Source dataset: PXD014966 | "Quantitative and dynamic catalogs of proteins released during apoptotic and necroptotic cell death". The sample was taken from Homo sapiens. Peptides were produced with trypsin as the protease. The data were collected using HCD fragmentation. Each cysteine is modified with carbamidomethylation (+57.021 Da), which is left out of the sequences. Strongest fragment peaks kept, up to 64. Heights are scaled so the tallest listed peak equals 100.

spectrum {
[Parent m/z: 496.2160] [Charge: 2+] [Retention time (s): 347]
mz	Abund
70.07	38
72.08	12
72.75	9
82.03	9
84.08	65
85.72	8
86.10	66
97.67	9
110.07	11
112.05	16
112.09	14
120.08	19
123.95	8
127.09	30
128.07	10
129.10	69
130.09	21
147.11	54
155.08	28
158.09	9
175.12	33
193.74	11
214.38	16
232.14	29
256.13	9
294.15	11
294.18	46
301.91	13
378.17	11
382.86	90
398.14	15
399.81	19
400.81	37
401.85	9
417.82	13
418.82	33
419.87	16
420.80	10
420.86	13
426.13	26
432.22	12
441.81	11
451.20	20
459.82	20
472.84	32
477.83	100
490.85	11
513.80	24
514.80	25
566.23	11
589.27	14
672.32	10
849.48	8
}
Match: GPTM[+15.9949]QNDGR
P(correct): 0.98
Modifications: oxidation on M4
Formula: C37H62N14O16S
Precursor error: -1.5 ppm
Bond coverage: 5 of 8
Taxon: Homo sapiens
Precursor neutral mass: 990.417 Da
Residues the ladder does not order: G1-P2, Q5-D7
Peaks accounted for: 70.07 (imm(P)); 175.12 (y1+); 127.09 (a2+); 232.14 (y2+); 155.08 (b2+); 112.09 (imm(R-NH3)); 589.27 (y5+); 256.13 (b3+); 158.09 (y1-NH3+)